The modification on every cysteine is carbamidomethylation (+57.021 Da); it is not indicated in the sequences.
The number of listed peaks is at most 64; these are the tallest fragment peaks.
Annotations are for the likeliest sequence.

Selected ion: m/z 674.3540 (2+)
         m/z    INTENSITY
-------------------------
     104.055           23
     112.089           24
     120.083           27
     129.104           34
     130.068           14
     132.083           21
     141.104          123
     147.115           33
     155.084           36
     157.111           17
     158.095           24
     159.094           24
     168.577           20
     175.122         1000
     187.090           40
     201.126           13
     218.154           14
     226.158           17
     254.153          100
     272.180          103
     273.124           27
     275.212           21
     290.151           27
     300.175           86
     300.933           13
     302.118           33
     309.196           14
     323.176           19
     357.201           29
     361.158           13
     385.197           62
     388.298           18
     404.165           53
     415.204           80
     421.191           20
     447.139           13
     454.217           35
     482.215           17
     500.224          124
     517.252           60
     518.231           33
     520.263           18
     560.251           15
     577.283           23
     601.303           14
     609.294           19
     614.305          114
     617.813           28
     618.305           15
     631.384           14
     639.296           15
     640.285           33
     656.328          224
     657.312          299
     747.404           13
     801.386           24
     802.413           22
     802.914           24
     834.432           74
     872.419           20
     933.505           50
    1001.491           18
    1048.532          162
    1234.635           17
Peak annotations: y1 = 147.115, y2 = 275.212, y3 = 388.298, y6 = 747.404, y7 = 834.432, y8 = 933.505, y9 = 1048.532, y10^2+ = 617.813, b2 = 300.175, b3 = 415.204, b5 = 601.303, y1-H2O = 129.104, y10-NH3^2+ = 609.294, a2 = 272.180, immonium W = 159.094
Suggested sequence: LWDVSDEDLKK
Probability correct: 0.99
Elemental formula: C60H94N14O21 | Theoretical neutral mass: 1346.6718 Da | Explained intensity: 20% | Backbone bonds with an ion: 8 of 10 | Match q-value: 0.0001 | Observed mass: 1346.693 Da | Order taken from the database: D6-D8

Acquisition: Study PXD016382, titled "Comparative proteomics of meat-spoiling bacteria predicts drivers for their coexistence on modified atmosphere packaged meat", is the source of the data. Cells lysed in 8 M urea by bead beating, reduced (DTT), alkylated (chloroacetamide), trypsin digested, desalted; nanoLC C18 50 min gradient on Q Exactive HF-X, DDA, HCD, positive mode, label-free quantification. Digestion protease: trypsin. Note that the data were acquired on Q Exactive HF-X with HCD fragmentation.